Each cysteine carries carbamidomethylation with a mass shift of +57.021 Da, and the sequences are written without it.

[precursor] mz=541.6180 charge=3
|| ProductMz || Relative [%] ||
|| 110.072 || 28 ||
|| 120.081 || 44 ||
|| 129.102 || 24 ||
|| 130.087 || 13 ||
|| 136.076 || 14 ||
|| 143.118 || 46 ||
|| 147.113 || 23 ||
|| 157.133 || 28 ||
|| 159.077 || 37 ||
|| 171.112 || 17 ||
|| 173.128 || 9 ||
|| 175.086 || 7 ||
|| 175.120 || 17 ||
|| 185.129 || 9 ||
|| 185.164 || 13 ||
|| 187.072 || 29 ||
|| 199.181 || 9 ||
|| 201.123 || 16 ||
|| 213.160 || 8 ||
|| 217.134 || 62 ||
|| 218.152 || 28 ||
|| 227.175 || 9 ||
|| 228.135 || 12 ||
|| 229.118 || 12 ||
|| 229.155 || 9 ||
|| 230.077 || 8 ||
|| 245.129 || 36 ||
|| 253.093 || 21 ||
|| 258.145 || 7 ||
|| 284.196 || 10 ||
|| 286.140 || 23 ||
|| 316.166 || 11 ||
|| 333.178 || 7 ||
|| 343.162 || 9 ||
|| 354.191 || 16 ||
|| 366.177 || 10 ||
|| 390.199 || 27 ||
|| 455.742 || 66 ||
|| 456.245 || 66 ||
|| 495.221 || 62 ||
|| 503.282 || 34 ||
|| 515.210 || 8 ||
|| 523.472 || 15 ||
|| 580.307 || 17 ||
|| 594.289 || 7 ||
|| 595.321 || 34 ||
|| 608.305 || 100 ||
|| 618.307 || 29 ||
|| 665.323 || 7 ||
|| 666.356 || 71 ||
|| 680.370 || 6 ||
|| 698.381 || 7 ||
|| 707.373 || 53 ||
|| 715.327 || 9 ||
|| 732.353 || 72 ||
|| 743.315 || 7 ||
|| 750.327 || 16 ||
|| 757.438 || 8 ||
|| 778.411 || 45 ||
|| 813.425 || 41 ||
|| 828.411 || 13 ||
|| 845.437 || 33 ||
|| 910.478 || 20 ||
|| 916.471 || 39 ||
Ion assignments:
imm(H): 110.072
y1-H2O: 129.102
y1-NH3: 130.087
int. VA-CO: 143.118
y1: 147.113
int. AI-CO: 157.133
int. DA-CO: 159.077
int. VA: 171.112
int. AI: 185.129
int. IV-CO: 185.164
int. DA: 187.072
y2-NH3: 201.123
int. IV: 213.160
y2: 218.152
int. IN: 228.135
int. DL: 229.118
int. ND: 230.077
b2: 253.093
int. IVA: 284.196
int. DLG: 286.140
y3: 333.178
int. IND: 343.162
b6 2+: 354.191
b3: 366.177
y4: 390.199
int. INDL: 456.245
b4: 495.221
y5: 503.282
a5: 580.307
b5: 608.305
y6: 618.307
b6: 707.373
y7-NH3: 715.327
y7: 732.353
b7: 778.411
y8-NH3: 828.411
y8: 845.437
y9: 916.471
Hits: {"HDLEIVAINDLGDAK": "confident"}
Modified residues: none
Precursor mass error: +0.6 ppm
Intensity explained: 66%
Bonds covered: 13 of 14
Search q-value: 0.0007
Protein match: Glyceraldehyde-3-phosphate dehydrogenase (gap, A0AAW9CYQ8)
Location: 28-42
Organism: Burkholderia thailandensis
Residues the ladder does not order: H1-D2

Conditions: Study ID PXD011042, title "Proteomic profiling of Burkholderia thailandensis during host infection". The study's record names Homo sapiens and Burkholderia thailandensis. Experimental condition: extract: total lysate (input); fraction: gel band 9. Cleaved with trypsin. Measurements were performed with Q Exactive as the instrument.